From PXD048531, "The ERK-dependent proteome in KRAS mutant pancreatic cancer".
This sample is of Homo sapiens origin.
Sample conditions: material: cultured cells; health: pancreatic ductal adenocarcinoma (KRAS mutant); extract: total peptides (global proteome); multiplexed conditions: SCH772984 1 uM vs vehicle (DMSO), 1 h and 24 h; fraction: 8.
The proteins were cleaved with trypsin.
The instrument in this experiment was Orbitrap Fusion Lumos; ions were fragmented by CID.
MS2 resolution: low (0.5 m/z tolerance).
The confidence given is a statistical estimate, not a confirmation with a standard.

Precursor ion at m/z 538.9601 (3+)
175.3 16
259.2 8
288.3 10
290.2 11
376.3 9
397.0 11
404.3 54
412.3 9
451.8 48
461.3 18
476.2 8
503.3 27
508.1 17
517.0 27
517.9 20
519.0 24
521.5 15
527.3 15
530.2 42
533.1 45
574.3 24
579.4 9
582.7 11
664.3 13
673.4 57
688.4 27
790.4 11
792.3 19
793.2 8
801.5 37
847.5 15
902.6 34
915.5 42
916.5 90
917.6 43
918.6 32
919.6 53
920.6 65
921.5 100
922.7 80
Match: [+304.2071]-EMVQEDQK[+304.2071]
Conf.: 98%
Modifications: a TMTpro tag on the N-terminus and a TMTpro tag on K8; Precursor error: +0.3 ppm; Protein: ADP-ribosylation factor-binding protein GGA1 (GGA1, Q9UJY5); Neutral mass: 1613.858 Da; Order not fixed by the main ion series: E1-V3, Q7-K8
Explained peaks: y2(2+) (290.2), b4(2+) (397.0), y4(2+) (412.3), b5(2+) (461.3), y5(2+) (476.2), y6-H2O(2+) (517.0), b6(2+) (519.0), precursor-H2O(3+) (533.1), y2 (579.4), b3 (664.3), b4 (792.3), b4 13C (793.2), b5 (921.5)